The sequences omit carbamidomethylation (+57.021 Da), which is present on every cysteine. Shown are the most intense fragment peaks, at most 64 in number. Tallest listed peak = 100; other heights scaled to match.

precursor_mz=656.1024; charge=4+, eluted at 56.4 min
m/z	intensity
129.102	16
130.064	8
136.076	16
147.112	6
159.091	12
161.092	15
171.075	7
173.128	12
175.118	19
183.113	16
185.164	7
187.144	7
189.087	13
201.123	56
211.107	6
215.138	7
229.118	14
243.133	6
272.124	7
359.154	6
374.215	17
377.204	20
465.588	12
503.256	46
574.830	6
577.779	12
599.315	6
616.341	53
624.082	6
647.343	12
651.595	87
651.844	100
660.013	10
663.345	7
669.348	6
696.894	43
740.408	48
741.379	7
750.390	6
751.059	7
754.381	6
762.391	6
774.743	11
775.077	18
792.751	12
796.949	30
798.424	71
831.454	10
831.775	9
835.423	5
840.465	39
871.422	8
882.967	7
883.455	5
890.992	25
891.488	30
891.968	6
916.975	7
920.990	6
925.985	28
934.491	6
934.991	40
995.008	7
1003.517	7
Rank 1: EVAALRSQLEEGREVLSHLQ[+0.9840]AQR selected as M+1 (55%); EVAALRSQ[+0.9840]LEEGREVLSHLQ[+0.9840]AQR (30%)
Deamidation and a 13C precursor both add about 1 Da.
Protein's organism: Homo sapiens
Precursor neutral mass: 2620.380 Da (M+1 peak)
Assignments (best match): 651.844 -> parent-NH3⁴⁺ 13C; 651.595 -> parent-NH3⁴⁺; 201.123 -> a2; 616.341 -> y5; 503.256 -> y4; 934.991 -> b17²⁺ 13C; 891.488 -> b16²⁺ 13C; 925.985 -> b17-NH3²⁺; 890.992 -> b16²⁺; 377.204 -> y6²⁺; 175.118 -> y1; 374.215 -> y3; 229.118 -> b2; 465.588 -> y12³⁺; 599.315 -> y5-NH3; 762.391 -> y13²⁺; 211.107 -> b2-H2O; 934.491 -> b17²⁺; 883.455 -> y15²⁺

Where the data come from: This one is from Homo sapiens. Sample conditions: material: lens fiber cells; extract: urea-insoluble fraction; lens region: outer nucleus. Enzyme used for proteolysis: trypsin. Fragment spectra were generated by HCD and measured on Q Exactive.